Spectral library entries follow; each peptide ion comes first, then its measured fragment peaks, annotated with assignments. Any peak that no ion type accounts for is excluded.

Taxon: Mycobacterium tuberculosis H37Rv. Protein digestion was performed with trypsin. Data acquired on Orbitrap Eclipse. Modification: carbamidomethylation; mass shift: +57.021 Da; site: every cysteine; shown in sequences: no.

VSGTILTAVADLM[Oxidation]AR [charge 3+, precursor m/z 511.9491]
mz=169.10 | ab=86 | ann=b2-H2O
mz=175.12 | ab=266 | ann=y1
mz=187.11 | ab=118 | ann=b2
mz=246.16 | ab=201 | ann=y2
mz=300.16 | ab=99 | ann=internal ADL
mz=359.19 | ab=98 | ann=internal SGTI
mz=393.19 | ab=122 | ann=y3
mz=442.28 | ab=241 | ann=y4-CH4SO
mz=506.28 | ab=339 | ann=y4
mz=557.31 | ab=402 | ann=y5-CH4SO
mz=621.31 | ab=558 | ann=y5
mz=628.34 | ab=768 | ann=y6-CH4SO
mz=654.38 | ab=207 | ann=b7-H2O
mz=692.34 | ab=999 | ann=y6
mz=725.43 | ab=161 | ann=b8-H2O
mz=727.41 | ab=234 | ann=y7-CH4SO
mz=743.43 | ab=178 | ann=b8
mz=791.41 | ab=319 | ann=y7
mz=862.45 | ab=183 | ann=y8
mz=1076.59 | ab=91 | ann=y10
Match probability: 99%

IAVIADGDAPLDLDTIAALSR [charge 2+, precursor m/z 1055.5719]
mz=157.13 | ab=118 | ann=a2
mz=175.12 | ab=107 | ann=y1
mz=185.13 | ab=351 | ann=b2
mz=185.16 | ab=84 | ann=internal VI-CO
mz=213.16 | ab=60 | ann=internal VI
mz=256.16 | ab=48 | ann=internal IAA
mz=262.15 | ab=67 | ann=y2
mz=284.20 | ab=473 | ann=b3
mz=300.16 | ab=52 | ann=internal IAD
mz=326.17 | ab=44 | ann=internal PLD
mz=355.23 | ab=155 | ann=internal AVIA
mz=359.12 | ab=58 | ann=internal ADGD
mz=369.29 | ab=64 | ann=a4
mz=375.24 | ab=67 | ann=y3
mz=397.28 | ab=71 | ann=b4
mz=446.27 | ab=69 | ann=y4
mz=468.32 | ab=41 | ann=b5
mz=517.31 | ab=164 | ann=y5
mz=630.40 | ab=39 | ann=y6
mz=642.87 | ab=51 | ann=y12²⁺
mz=731.44 | ab=202 | ann=y7
mz=755.39 | ab=45 | ann=b8
mz=826.43 | ab=42 | ann=b9
mz=846.47 | ab=77 | ann=y8
mz=959.55 | ab=158 | ann=y9
mz=1074.58 | ab=139 | ann=y10
mz=1187.67 | ab=56 | ann=y11
mz=1284.72 | ab=999 | ann=y12
mz=1355.75 | ab=323 | ann=y13
mz=1527.80 | ab=115 | ann=y15
mz=1642.83 | ab=70 | ann=y16
mz=1643.84 | ab=86 | ann=y16 M+1
mz=1713.87 | ab=40 | ann=y17
mz=1714.87 | ab=62 | ann=y17 M+1
Match probability: 99%

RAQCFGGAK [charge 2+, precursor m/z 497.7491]
mz=120.08 | ab=128 | ann=Imm-F
mz=129.10 | ab=585 | ann=y1-H2O
mz=130.09 | ab=312 | ann=y1-NH3
mz=147.11 | ab=370 | ann=y1
mz=275.17 | ab=188 | ann=y3
mz=332.19 | ab=219 | ann=y4
mz=360.67 | ab=196 | ann=b6²⁺
mz=489.24 | ab=538 | ann=parent-NH3²⁺
mz=516.23 | ab=229 | ann=b4
mz=635.31 | ab=216 | ann=a5
mz=663.32 | ab=164 | ann=b5
mz=777.35 | ab=830 | ann=b7
mz=820.39 | ab=999 | ann=a8
mz=838.38 | ab=216 | ann=y8
mz=848.39 | ab=645 | ann=b8
Match probability: 99%

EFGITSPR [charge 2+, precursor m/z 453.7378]
mz=120.08 | ab=332 | ann=Imm-F
mz=158.09 | ab=169 | ann=y1-NH3
mz=175.12 | ab=857 | ann=y1
mz=249.12 | ab=289 | ann=a2
mz=255.15 | ab=272 | ann=y2-NH3
mz=259.11 | ab=191 | ann=b2-H2O
mz=272.17 | ab=199 | ann=y2
mz=359.20 | ab=195 | ann=y3
mz=460.25 | ab=999 | ann=y4
mz=573.33 | ab=106 | ann=y5
mz=630.36 | ab=599 | ann=y6
Match probability: 99%